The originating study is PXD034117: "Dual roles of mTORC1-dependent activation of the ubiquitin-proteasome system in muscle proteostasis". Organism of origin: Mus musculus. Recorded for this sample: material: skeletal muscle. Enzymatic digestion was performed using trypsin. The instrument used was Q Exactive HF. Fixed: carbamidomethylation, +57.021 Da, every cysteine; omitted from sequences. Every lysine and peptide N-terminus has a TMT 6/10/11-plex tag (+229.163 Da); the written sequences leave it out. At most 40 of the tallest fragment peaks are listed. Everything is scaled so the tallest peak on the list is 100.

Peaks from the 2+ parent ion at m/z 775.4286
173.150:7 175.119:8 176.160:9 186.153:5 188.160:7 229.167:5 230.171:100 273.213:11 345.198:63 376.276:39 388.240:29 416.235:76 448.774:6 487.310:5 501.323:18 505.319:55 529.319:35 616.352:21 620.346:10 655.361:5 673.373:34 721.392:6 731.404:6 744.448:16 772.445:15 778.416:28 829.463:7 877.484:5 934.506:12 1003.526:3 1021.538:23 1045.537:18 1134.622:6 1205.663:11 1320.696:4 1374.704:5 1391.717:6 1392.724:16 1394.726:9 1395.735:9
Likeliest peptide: DAISGVGTDEK, probability 99%
Mods: only the fixed ones
Calculated monoisotopic mass: 1548.8401 Da
Precursor mass error: +1.6 ppm
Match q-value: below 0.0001
Fragment matches: {"y1": 376.276, "y2": 505.319, "y3": 620.346, "y4": 721.392, "y5": 778.416, "y6": 877.484, "y7": 934.506, "y8": 1021.538, "y9": 1134.622, "y10": 1205.663, "b1": 345.198, "b2": 416.235, "b3": 529.319, "b4": 616.352, "b5": 673.373, "b6": 772.445, "b7": 829.463, "b9": 1045.537, "y2-H2O": 487.310, "y8-H2O": 1003.526, "b5-H2O": 655.361, "a2": 388.240, "a3": 501.323, "a6": 744.448, "intact tag": 230.171}